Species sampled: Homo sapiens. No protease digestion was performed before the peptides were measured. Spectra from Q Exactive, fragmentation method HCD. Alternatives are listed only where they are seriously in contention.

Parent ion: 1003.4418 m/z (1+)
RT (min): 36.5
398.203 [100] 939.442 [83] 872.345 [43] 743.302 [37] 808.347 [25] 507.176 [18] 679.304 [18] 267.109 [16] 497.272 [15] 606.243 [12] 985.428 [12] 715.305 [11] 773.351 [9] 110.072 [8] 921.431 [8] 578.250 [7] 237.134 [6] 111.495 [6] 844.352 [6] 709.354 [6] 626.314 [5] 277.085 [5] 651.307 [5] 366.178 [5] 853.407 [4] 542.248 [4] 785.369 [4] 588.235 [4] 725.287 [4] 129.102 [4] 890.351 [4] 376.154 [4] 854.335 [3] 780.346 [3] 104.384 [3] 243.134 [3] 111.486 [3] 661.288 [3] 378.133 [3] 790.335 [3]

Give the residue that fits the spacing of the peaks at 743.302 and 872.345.
Gap: 129.043 | Match: glutamate (E) | Residue mass: 129.043

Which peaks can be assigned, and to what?
398.20 -> y3; 497.27 -> y4; 626.31 -> y5; 773.35 -> y6; 378.13 -> b3; 507.18 -> b4; 606.24 -> b5; 743.30 -> b6; 872.35 -> b7; 243.13 -> y2-H2O; 709.35 -> y6-CH4SO; 542.25 -> b5-CH4SO; 588.24 -> b5-H2O; 679.30 -> b6-CH4SO; 725.29 -> b6-H2O; 808.35 -> b7-CH4SO; 854.34 -> b7-H2O; 578.25 -> a5; 715.31 -> a6; 844.35 -> a7; 939.44 -> precursor-CH4SO; 985.43 -> precursor-H2O; 237.13 -> internal VH; 267.11 -> internal HE; 277.09 -> internal EM(ox); 366.18 -> internal EVH; 376.15 -> internal M(ox)EV; 110.07 -> immonium H

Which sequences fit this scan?
TEM(ox)EVHEL
Confidence: 0.99

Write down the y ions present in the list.
y3, y4, y5 and y6.

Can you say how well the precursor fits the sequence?
Calculation gives m/z 1003.4401, hence an error of +1.7 ppm.

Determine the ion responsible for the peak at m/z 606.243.
Peak at m/z 606.243, assigned b5: the first 5 residues (TEMEV), charge 1+.